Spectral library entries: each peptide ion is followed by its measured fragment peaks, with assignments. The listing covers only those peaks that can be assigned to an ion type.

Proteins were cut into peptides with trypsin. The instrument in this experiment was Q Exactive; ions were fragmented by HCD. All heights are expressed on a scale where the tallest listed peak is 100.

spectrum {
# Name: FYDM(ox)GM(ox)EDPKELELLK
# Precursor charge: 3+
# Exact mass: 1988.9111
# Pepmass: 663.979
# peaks
283.14/100 <a2>,
485.30/48 <y8++>,
969.60/38 <y8>,
147.11/32 <y1>,
263.07/25 <internal DM(ox)>,
260.20/21 <y2>,
808.40/20 <y14-CH4SO++>,
744.45/19 <y6>,
226.15/13 <internal PK>,
840.90/13 <y14++ iso1>,
840.39/11 <y14++>,
709.37/10 <y12++>,
426.17/10 <b3>,
373.28/10 <y3>,
311.14/9 <b2>,
872.55/9 <y7>,
245.08/8 <internal ED>,
392.11/8 <internal M(ox)ED>
}
How sure: 0.99

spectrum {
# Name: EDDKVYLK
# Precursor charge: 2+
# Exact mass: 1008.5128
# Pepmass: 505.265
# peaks
147.11/100 <y1>,
129.10/97 <y1-H2O>,
136.08/88 <imm. Y>,
84.08/86 <imm. K-NH3>,
130.09/71 <y1-NH3>,
86.10/37 <imm. L/I>,
72.08/37 <imm. V>,
496.26/23 <precursor-H2O++>,
260.20/15 <y2>,
102.06/14 <a1>,
423.26/14 <y3>,
569.26/13 <b5-H2O>,
383.23/10 <y6++>,
84.04/9 <imm. E-H2O>,
732.32/8 <b6-H2O>,
263.14/8 <internal VY>,
522.33/8 <y4>,
235.14/7 <internal VY-CO>,
244.13/6 <internal DK>
}
How sure: 0.99